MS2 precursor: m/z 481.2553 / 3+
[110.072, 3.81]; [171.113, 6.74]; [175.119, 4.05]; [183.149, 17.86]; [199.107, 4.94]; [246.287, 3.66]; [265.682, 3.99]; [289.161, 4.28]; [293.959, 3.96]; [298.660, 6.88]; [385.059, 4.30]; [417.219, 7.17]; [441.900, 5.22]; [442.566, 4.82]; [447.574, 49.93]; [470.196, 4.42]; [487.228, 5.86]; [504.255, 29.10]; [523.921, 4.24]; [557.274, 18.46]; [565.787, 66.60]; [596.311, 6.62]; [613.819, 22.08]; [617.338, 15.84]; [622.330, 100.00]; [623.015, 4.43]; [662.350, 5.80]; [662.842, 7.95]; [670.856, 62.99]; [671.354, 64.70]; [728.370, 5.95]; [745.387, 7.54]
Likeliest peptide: TPINRN[Deamidated]QLSQNR
Estimated probability: 0.50
Lower-ranked matches: TPIN[Deamidated]RNQLSQNR (0.25); TPINRNQ[Deamidated]LSQNR (0.20)
The peaks do not settle the modification site.
Organism: Homo sapiens; Observed mass: 1440.744 Da
Peak labels for the first candidate:
- a2, 171.113
- y1, 175.119
- b2, 199.107
- y2, 289.161
- y3, 417.219
- y11 3+, 447.574
- y4-NH3, 487.228
- y4, 504.255
- y9-NH3 2+, 557.274
- y9 2+, 565.787
- PINRN[Deamidated] internal, 596.311
- y10-NH3 2+, 613.819
- y5, 617.338
- y10 2+, 622.330
- y11-NH3 2+, 662.350
- y11 2+, 670.856
- y11 2+ iso1, 671.354
- y6-NH3, 728.370
- y6, 745.387

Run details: Origin (species): Homo sapiens. Protein digestion was performed with trypsin. The method of fragmentation was HCD.